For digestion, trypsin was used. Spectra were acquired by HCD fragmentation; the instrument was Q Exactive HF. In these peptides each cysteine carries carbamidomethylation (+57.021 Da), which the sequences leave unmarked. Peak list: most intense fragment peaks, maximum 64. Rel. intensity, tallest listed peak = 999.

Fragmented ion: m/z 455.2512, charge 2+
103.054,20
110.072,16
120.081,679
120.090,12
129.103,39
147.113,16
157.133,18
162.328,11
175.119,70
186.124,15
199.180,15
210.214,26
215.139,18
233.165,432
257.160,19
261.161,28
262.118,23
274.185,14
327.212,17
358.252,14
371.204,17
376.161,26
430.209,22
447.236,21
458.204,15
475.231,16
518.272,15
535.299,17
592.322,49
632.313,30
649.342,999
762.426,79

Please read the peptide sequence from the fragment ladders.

In neutral form, the 2+ precursor at m/z 455.2512 has a mass of 908.488 Da.

From the C-terminus, the y series, with water plus one proton (19.018) as its origin:
y1 175.119: +156.101 = R
y2 274.185: +99.066 = V
y4 535.299: +261.114 = possibly F + N
y5 592.322: +57.023 = G
y6 649.342: +57.020 = G
y7 762.426: +113.084 = L/I
Going from the last y ion to the whole peptide (MH+): 147.07 = F

These steps get as far as FLGG<261.114>VR, leaving the gaps open. Each L may be isoleucine.

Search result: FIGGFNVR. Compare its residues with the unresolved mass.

Gap 261.114 -> FN (261.111)
The peptide's calculated mass is 908.487 Da.

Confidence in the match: 99%
Fragment annotation:
m/z 120.081: immonium F
m/z 175.119: y1
m/z 233.165: a2
m/z 257.160: y2-17
m/z 261.161: b2
m/z 262.118: internal FN
m/z 274.185: y2
m/z 371.204: y3-17
m/z 376.161: internal GGFN
m/z 518.272: y4-17
m/z 535.299: y4
m/z 592.322: y5
m/z 632.313: y6-17
m/z 649.342: y6
m/z 762.426: y7